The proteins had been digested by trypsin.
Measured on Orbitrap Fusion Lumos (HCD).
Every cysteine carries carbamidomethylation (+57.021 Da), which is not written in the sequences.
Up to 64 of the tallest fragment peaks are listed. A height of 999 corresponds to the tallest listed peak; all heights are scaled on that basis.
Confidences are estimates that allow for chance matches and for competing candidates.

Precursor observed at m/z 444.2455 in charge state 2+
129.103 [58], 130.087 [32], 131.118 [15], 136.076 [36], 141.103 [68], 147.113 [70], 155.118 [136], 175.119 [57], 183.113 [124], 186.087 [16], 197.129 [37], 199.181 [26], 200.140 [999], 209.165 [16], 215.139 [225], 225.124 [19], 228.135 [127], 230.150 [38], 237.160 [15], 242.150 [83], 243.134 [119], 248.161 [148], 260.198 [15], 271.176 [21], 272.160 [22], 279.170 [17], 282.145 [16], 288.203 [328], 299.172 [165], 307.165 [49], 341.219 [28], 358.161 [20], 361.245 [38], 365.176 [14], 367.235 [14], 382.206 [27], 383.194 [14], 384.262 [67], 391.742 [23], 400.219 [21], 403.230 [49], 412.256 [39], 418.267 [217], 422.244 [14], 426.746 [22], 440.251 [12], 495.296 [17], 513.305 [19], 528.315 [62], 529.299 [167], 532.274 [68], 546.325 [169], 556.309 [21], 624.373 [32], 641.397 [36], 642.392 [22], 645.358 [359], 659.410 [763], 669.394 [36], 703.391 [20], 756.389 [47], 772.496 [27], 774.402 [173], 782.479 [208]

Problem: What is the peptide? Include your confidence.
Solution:
1) LELEDIR [0.99]

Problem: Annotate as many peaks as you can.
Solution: y1 = 175.12 | a2 = 215.14 | b2-H2O = 225.12 | b2 = 243.13 | y2-NH3 = 271.18 | y2 = 288.20 | LED internal = 358.16 | y3 = 403.23 | y4 = 532.27 | y5 = 645.36 | y6-H2O = 756.39 | y6 = 774.40
Probably co-isolated: NILQGLTK (2+, m/z 443.77): y1 = 147.11 | b2 = 228.14 | y2 = 248.16 | b3 = 341.22 | y3 = 361.25 | y4 = 418.27 | y5 = 546.33 | y6 = 659.41 | y7 = 772.50